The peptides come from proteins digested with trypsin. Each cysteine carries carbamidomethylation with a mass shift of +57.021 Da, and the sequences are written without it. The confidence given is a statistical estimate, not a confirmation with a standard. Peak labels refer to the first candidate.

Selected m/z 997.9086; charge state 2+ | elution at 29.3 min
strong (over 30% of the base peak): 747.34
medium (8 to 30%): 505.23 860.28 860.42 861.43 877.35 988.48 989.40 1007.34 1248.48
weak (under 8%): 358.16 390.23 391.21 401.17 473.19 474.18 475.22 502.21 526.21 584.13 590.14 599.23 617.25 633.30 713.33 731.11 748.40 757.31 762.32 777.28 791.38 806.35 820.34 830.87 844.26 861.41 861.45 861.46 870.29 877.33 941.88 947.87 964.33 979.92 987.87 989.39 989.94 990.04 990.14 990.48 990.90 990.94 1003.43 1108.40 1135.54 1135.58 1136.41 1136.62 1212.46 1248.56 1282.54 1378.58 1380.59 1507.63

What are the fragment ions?
| m/z | ion |
|---|---|
| 505.23 | y5 |
| 633.30 | y6 |
| 747.34 | y7 |
| 860.42 | y8 |
| 988.48 | y9 |
| 1135.54 | y10 |
| 1378.58 | y11 |
| 358.16 | b3 |
| 473.19 | b4 |
| 617.25 | b6 |
| 860.28 | b7 |
| 1007.34 | b8 |
| 1248.48 | b10 |
| 599.23 | b6-18 |
| 989.40 | precursor-17^2+ |

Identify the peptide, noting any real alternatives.
1. IEDDGSY(ph)FQINQDGGTR 0.99

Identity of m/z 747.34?
At m/z 747.34 the ion is y7, which denotes the last 7 residues (NQDGGTR), charge 1+.

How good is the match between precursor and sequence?
Error in ppm: -1.4 (calculated m/z 997.9100).

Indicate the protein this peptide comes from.
Cytosolic iron-sulfur assembly component 3 (CIAO3, Q9H6Q4), residues 43 to 59.

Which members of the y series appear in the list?
y5, y6, y7, y8, y9, y10 and y11.